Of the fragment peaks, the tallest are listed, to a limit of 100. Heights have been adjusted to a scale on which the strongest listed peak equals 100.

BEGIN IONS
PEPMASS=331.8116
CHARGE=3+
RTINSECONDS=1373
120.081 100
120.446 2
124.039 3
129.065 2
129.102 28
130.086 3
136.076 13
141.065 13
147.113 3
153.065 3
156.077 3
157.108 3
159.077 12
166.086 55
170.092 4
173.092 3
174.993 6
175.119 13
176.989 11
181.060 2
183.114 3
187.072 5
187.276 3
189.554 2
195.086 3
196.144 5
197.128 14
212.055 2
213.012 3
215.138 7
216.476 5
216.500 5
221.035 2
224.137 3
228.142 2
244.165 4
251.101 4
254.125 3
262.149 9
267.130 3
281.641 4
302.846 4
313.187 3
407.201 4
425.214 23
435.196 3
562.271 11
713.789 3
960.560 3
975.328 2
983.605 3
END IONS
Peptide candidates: {"GENMHYSR": 0.99}
Modifications: none
Error: -0.4 ppm
Matched intensity: 22%
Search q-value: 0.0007
Cleavage: one end was not made by the enzyme
Order not shown by the fragments: G1-E2, N3-M4
Peak identities: 136.076 = immonium Y, 157.108 = y1-H2O, 159.077 = a2, 175.119 = y1, 187.072 = b2, 262.149 = y2, 281.641 = y4++, 407.201 = y3-H2O, 425.214 = y3, 562.271 = y4

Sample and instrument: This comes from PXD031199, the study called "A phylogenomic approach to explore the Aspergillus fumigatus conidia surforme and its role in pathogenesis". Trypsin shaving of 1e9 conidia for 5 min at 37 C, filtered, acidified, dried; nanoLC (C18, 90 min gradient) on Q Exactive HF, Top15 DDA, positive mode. Sample conditions: material: conidial surface peptides (trypsin shaving); medium: potato dextrose agar. Enzyme used for proteolysis: trypsin. Mass spectrometer: Q Exactive HF.